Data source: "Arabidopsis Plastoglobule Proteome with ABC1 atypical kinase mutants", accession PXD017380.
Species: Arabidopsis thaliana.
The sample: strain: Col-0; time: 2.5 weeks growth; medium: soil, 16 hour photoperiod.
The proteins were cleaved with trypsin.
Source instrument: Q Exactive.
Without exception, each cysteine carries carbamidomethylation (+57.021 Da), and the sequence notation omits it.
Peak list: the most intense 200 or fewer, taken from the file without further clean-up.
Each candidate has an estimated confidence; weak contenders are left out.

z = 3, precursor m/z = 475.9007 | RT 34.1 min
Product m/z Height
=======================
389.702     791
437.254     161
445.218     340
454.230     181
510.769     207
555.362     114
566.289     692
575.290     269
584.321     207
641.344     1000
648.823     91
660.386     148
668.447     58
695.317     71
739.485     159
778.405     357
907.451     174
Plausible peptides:
#1 EFELEHGFVYR (prob. 99%)
Modifications: none
Chemical formula: C67H92N16O19
Intensity explained: 89%
Cleavages seen: 8 of 10
Specificity: one end was not made by the enzyme
Order not shown by the fragments: V9-R11
Ion assignments: 641.344 is y5, 389.702 is y6++, 566.289 is y9-H2O++, 778.405 is y6, 445.218 is y7-H2O++, 575.290 is y9++, 510.769 is y8++, 584.321 is y4, 454.230 is y7++, 907.451 is y7, 437.254 is y3, 648.823 is y10++